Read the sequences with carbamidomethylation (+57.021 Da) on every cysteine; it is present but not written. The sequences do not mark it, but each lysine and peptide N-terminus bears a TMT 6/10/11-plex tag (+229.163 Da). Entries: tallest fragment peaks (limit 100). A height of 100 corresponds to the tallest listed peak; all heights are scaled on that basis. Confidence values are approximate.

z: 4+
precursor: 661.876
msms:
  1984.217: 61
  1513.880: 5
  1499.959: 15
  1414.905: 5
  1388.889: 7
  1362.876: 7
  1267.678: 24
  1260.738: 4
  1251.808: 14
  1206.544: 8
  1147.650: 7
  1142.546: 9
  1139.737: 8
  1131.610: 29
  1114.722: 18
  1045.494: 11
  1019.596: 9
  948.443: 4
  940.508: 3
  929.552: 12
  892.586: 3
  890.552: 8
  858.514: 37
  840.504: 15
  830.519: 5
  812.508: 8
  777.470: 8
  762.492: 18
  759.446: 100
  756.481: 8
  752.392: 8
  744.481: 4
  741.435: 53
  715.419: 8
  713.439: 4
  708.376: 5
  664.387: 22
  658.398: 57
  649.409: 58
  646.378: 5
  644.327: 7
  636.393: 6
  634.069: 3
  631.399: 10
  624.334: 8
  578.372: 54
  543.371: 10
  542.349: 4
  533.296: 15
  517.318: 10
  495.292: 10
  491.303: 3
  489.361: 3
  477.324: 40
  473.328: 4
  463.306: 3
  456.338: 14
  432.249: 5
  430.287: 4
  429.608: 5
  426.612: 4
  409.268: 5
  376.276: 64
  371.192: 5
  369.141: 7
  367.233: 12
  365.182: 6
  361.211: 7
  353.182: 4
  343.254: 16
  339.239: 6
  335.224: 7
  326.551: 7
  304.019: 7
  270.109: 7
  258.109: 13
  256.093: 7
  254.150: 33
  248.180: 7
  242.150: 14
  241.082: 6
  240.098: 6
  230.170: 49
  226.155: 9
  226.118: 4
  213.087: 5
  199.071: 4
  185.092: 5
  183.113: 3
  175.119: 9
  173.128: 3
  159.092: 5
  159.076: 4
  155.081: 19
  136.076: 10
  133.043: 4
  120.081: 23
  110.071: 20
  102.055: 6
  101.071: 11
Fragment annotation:
| m/z | ion |
|---|---|
| 376.276 | y1 +K |
| 477.324 | y2 +T |
| 578.372 | y3 +T |
| 649.409 | y4 +A |
| 762.492 | y5 +L |
| 890.552 | y6 +Q |
| 1019.596 | y7 +E |
| 1147.650 | y8 +Q |
| 1260.738 | y9 +L |
| 1513.880 | y12 +PGV |
| 343.254 | b1 +L |
| 456.338 | b2 +L |
| 543.371 | b3 +S |
| 658.398 | b4 +D |
| 759.446 | b5 +T |
| 858.514 | b6 +V |
| 929.552 | b7 +A |
| 1131.610 | b9 +SD |
| 631.399 | y4-H2O |
| 744.481 | y5-H2O |
| 741.435 | b5-H2O |
| 840.504 | b6-H2O |
| 1267.678 | b11-H2O |
| 830.519 | a6 |
| 155.081 | internal PG |
| 159.076 | internal AS |
| 185.092 | internal DP-CO |
| 213.087 | internal DP |
| 240.098 | internal QE-H2O |
| 242.150 | internal LQ |
| 254.150 | internal PGV |
| 258.109 | internal QE |
| 270.109 | internal DPG |
| 353.182 | internal LQE-H2O |
| 367.233 | internal PGVL |
| 371.192 | internal LQE |
| 495.292 | internal PGVLQ |
| 624.334 | internal PGVLQE |
| 101.071 | imm(Q) |
| 102.055 | imm(E) |
| 230.170 | intact tag |
Possible peptides: {"LLSDTVASDPGVLQEQLATTK": 0.99}
PTMs: only the fixed ones
Formula: C110[13C]8H200N26[15N]2O39
Theoretical neutral mass: 2643.4737 Da
Backbone bonds with an ion: 17 of 20
Protein's organism: Homo sapiens

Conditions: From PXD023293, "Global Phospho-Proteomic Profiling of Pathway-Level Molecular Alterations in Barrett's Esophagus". The sample analysed here came from Homo sapiens. Sample details: material: esophageal biopsy; multiplexed: Barrett's esophagus, paired adjacent normal and non-Barrett's control biopsies. The peptides come from proteins digested with trypsin. What were the spectra measured on? Q Exactive HF-X. The peak lists were processed by MaxQuant, which moves fragments of known charge to their 1+ m/z.